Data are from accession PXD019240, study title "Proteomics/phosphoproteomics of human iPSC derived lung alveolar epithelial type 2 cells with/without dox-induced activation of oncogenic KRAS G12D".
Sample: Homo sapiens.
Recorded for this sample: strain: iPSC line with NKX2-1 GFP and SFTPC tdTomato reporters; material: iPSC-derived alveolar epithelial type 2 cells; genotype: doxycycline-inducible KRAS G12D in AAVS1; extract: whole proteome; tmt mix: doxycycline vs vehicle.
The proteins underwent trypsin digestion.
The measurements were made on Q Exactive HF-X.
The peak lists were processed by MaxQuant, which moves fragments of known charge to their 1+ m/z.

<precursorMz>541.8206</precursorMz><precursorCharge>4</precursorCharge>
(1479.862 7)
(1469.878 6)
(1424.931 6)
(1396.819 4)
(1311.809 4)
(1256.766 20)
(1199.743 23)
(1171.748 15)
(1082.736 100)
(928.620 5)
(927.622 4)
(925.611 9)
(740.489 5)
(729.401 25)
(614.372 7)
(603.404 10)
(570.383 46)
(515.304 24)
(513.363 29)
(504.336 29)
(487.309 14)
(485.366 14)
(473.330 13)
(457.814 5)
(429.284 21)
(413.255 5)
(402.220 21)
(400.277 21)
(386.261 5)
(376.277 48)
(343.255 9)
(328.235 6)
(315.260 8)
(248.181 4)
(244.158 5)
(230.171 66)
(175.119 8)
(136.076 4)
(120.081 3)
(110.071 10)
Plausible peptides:
#1 [TMT6plex]-GDIVDIK[TMT6plex]GM[Oxidation]GTVQK[TMT6plex], 99%
PTMs: a TMT 6/10/11-plex tag on the N-terminus, a TMT 6/10/11-plex tag on K7, oxidation on M9 and a TMT 6/10/11-plex tag on K14; Theoretical neutral mass: 2163.2542 Da; Precursor mass error: -0.4 ppm; Cleavages seen: 9 of 13; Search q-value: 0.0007; Source protein: Large ribosomal subunit protein eL21 (RPL21, P46778); Position in protein: 37-50; Species: Homo sapiens; Measured neutral mass: 2163.253 Da
Peaks accounted for: y(1) 376.277; y(2) 504.336; y(3) 603.404; b(2) 402.220; b(3) 515.304; b(4) 614.372; b(5) 729.401; b(7) 1199.743; b(8) 1256.766; y(2)-NH3²⁺ 244.158; b(10)-CH4SO 1396.819; a(3) 487.309; a(7) 1171.748; whole tag 230.171